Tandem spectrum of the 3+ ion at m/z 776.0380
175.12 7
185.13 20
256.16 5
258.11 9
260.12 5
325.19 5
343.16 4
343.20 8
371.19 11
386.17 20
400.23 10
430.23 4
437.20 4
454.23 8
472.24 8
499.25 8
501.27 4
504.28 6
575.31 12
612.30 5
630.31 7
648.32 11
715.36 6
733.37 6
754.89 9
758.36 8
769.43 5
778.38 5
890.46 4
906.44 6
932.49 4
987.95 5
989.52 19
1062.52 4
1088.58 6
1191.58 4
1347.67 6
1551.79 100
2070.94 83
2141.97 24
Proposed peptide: ALAPC[+57.0215]ELHGVSED[+57.0215]DSIASIER
Chance of being right: 0.25
Not ruled out: ALAPC[+57.0215]ELH[+57.0215]GVSEDDSIASIER - 0.05
The fragments leave the site open.
Assignments, taking the likeliest candidate: 175.12 is y1, 185.13 is b2, 256.16 is b3, 504.28 is y4, 575.31 is y5, 890.46 is y8, 2070.94 is y18, 2141.97 is y19

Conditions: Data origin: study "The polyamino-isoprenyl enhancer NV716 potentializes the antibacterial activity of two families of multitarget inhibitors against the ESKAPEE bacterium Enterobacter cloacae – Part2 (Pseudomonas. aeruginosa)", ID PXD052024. Sample from Pseudomonas aeruginosa BWHPSA046. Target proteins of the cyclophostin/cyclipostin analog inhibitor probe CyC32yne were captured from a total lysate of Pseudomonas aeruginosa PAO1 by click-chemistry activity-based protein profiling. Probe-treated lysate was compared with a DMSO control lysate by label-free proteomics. Experimental condition: strain: PAO1; material: total cell lysate; extract: streptavidin enrichment of desthiobiotin-clicked proteins. Digestion protease: trypsin. Tandem mass spectra were obtained on Q Exactive Plus. Fragment peaks have been charge-reduced to 1+ wherever their charge could be determined.